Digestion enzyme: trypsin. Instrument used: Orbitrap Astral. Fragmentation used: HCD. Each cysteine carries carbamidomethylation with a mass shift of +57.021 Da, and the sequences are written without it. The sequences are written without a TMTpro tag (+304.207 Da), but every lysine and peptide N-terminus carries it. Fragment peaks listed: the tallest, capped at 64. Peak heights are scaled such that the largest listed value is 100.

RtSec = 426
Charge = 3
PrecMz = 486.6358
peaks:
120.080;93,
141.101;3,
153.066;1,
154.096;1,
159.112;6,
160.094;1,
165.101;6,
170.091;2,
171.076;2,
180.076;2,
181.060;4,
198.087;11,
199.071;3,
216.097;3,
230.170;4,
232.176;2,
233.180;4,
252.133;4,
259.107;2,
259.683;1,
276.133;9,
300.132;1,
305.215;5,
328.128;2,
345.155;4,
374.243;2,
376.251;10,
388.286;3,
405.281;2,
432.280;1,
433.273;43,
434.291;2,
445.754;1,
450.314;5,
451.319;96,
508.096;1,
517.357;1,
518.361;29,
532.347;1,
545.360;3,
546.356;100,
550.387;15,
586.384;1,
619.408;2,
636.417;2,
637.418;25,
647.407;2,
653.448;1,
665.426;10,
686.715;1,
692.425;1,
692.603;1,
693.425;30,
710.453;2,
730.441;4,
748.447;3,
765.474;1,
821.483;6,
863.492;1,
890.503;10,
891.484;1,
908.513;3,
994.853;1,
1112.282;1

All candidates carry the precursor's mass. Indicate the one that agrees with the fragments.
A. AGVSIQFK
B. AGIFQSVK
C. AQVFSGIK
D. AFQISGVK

Choice B (AGIFQSVK). Ion types: b and y; matched: 4 for A, 10 for B, 2 for C and 4 for D.

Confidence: very strong, 99%
Assignments:
120.080  immonium F
198.087  internal QS-H2O
216.097  internal QS
276.133  internal FQ
305.215  cleaved tag
376.251  b1
405.281  a2
433.273  b2
434.291  y1-NH3
451.319  y1
518.361  a3
546.356  b3
550.387  y2
619.408  y3-H2O
637.418  y3
665.426  a4
693.425  b4
748.447  y4-NH3
765.474  y4
821.483  b5
890.503  b6-H2O
891.484  b6-NH3
908.513  b6